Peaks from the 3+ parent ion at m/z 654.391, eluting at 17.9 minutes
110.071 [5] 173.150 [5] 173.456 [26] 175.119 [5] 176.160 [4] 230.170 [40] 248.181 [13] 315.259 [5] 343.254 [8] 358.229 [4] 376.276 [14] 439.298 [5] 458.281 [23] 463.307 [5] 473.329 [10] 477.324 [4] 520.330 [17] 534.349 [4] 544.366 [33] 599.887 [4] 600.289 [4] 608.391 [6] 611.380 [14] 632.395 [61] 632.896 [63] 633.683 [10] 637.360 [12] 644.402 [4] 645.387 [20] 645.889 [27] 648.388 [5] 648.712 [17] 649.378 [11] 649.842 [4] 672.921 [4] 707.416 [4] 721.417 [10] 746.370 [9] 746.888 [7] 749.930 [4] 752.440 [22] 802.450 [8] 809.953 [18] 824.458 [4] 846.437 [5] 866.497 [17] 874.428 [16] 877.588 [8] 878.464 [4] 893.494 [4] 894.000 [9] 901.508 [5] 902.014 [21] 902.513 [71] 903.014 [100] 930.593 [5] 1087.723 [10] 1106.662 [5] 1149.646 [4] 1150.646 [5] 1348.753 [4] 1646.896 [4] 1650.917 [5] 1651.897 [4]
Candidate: (+229.16)-IDC(+57.02)QQPLK(+229.16)GSK(+229.16) - 99%
Chemical formula: C77[13C]12H152N19[15N]3O24S
Calculated mass: 1960.1384 Da
Share of listed intensity explained: 32%
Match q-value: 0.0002
From protein: Fibrous sheath-interacting protein 2 (FSIP2, Q5CZC0)
Location: 2196-2206
Protein's organism: Homo sapiens
Order not fixed by the main ion series: C3-Q4, P6-L7
Fragment annotation: 376.276 y(1), 463.307 y(2), 520.330 y(3), 877.588 y(4), 439.298 y(4)++, 1087.723 y(6), 544.366 y(6)++, 608.391 y(7)++, 752.440 y(9)++, 809.953 y(10)++, 343.254 b(1), 458.281 b(2), 746.370 b(4), 874.428 b(5), 721.417 b(8)++, 749.930 b(9)++, 599.887 y(7)-NH3++, 315.259 a(1), 846.437 a(5), 648.388 precursor-H2O+++, 648.712 precursor-NH3+++, 230.170 intact tag

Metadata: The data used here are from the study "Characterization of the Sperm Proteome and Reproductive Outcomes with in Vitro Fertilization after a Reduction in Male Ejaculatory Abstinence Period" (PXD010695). Organism of origin: Homo sapiens. Sample details: material: sperm from semen; clinical group: normal. Proteolysis was carried out with trypsin. Setup: Orbitrap Fusion, HCD.